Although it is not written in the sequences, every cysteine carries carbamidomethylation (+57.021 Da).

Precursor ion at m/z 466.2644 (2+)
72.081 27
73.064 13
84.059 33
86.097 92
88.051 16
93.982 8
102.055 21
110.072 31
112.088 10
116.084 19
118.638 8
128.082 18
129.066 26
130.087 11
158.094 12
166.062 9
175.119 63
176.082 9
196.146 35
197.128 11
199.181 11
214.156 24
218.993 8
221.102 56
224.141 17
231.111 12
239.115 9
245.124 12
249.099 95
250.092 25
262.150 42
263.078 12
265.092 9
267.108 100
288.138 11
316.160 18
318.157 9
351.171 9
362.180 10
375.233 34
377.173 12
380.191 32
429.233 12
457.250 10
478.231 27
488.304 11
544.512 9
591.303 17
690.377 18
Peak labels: L/I immonium = 86.097, y_1 = 175.119, y_4 = 478.231, V immonium = 72.081, a_2 = 214.156, y_6 = 690.377, y_5 = 591.303, b_2-H2O = 224.141, y_3 = 377.173, y_1-NH3 = 158.094, R-NH3 immonium = 112.088, precursor-H2O^2 = 457.250
Sequence: QIVLTSDR, probability 98%
Modified residues: none
Monoisotopic mass: 930.5134 Da
Intensity explained: 29%
Bonds covered: 5 of 7
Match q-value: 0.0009
Species: Streptococcus pneumoniae
Order not fixed by the main ion series: Q1-I2, S6-D7

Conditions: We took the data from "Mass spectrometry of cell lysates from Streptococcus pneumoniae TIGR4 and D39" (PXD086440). The study covers Streptococcus pneumoniae TIGR4 and Streptococcus pneumoniae D39. Sample details: strain: D39; genotype: wild type; material: cell lysate; extract: size-exclusion fractions 4-5, >10 kDa, SDS-PAGE band. The proteins had been digested by trypsin. Data were collected on Q Exactive HF.